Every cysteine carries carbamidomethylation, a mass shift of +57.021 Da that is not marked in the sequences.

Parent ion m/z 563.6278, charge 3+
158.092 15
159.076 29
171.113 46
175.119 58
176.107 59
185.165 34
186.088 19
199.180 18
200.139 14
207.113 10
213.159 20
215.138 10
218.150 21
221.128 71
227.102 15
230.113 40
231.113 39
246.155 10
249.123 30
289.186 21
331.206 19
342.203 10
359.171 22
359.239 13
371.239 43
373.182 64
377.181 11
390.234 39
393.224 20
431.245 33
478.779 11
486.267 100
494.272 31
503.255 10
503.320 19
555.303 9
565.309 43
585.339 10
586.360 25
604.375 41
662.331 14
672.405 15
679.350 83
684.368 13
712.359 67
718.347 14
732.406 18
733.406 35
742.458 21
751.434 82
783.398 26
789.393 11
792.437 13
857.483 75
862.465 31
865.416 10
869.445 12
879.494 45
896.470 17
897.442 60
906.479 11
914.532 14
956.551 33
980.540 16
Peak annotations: y1 = 175.12, y2 = 246.16, y3 = 393.22, y4 = 494.27, y5 = 565.31, y6 = 679.35, y7 = 792.44, y8 = 906.48, b3 = 373.18, b4 = 486.27, b6 = 712.36, b7 = 783.40, b8 = 897.44, y1-NH3 = 158.09, y6-NH3 = 662.33, a6 = 684.37, a8 = 869.45
Proposed sequence: RTDLPEANLNATFAR (prob. 0.99)
Chemical formula: C72H117N23O24
Calculated mass: 1687.8642 Da
Error: -1.5 ppm
Share of listed intensity explained: 34%
Protein match: Protein HflC (hflC, Q5LTT2)
Taxon: Ruegeria pomeroyi

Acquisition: Organisms in this study: Alteromonas macleodii and Ruegeria pomeroyi DSS-3. Recorded for this sample: strain: DSS-3; material: cells; medium: acetate. The peptides result from digestion with trypsin. Measurements were performed with Orbitrap Fusion as the instrument.